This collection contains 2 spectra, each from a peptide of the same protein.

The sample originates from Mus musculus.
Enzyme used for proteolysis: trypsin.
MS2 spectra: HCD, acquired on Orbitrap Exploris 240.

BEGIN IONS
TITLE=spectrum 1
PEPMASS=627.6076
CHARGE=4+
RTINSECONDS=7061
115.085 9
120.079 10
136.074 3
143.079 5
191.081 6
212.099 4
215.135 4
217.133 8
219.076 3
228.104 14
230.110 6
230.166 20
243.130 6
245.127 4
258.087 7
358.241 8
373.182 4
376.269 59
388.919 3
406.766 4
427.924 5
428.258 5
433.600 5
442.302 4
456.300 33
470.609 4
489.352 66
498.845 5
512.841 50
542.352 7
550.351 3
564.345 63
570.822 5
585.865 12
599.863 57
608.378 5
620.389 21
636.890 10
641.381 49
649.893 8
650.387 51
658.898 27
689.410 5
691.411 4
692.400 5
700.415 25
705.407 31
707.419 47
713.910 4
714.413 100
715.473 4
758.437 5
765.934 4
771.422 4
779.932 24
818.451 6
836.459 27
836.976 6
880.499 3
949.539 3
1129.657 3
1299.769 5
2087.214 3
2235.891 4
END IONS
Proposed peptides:
#1 [TMT6plex]-AGK[TMT6plex]PVICATQMLESMIK[TMT6plex], probability 99%
Interpreted peaks:
191.081  internal SM-CO
212.099  internal TQ-H2O
215.135  internal LE-CO
217.133  internal ML-CO
219.076  internal SM
230.110  internal TQ
230.166  intact tag
243.130  internal LE
245.127  internal ML
358.241  b3^2
373.182  internal QML
376.269  y1
406.766  b4^2
456.300  b5^2
489.352  y2
512.841  b6^2
564.345  b7^2
599.863  b8^2
620.389  y3
641.381  b9-H2O^2
650.387  b9^2
689.410  y4-H2O
705.407  b10-H2O^2
707.419  y4
714.413  b10^2
715.473  b3
771.422  b11-NH3^2
779.932  b11^2
818.451  y5-H2O
836.459  y5
949.539  y6
1299.769  b9

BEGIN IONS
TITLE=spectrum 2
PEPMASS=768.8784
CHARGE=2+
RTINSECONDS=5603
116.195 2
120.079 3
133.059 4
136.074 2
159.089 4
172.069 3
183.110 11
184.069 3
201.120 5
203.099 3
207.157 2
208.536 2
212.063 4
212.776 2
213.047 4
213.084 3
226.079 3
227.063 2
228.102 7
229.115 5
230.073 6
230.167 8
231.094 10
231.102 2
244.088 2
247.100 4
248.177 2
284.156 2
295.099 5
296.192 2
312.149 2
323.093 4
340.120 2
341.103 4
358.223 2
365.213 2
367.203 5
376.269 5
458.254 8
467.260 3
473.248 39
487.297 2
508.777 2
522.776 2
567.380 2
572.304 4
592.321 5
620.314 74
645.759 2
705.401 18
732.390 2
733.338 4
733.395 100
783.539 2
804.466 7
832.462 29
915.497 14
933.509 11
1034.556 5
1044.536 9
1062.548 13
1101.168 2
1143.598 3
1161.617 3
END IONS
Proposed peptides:
#1 [TMT6plex]-GADFLVTEVENGG, probability 99%
Interpreted peaks:
120.079  Imm-F
133.059  y2
172.069  internal NG
183.110  internal VT-H2O
201.120  internal VT
203.099  internal TE-CO
213.084  internal TE-H2O
226.079  internal EN-H2O
229.115  internal EV
230.073  y3-NH3
230.167  intact tag
231.094  internal TE
244.088  internal EN
247.100  y3
358.223  b2
473.248  b3
592.321  a4
620.314  b4
705.401  a5
733.395  b5
804.466  a6
832.462  b6
915.497  b7-H2O
933.509  b7
1034.556  a8
1044.536  b8-H2O
1062.548  b8
1143.598  b9-H2O
1161.617  b9

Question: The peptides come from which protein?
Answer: Pyruvate kinase PKM (Pkm, P52480).

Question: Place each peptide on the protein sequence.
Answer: GADFLVTEVENGG (189-201), AGKPVICATQMLESMIK (320-336).

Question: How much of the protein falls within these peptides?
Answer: Sequence coverage: 30/531 residues, 6%.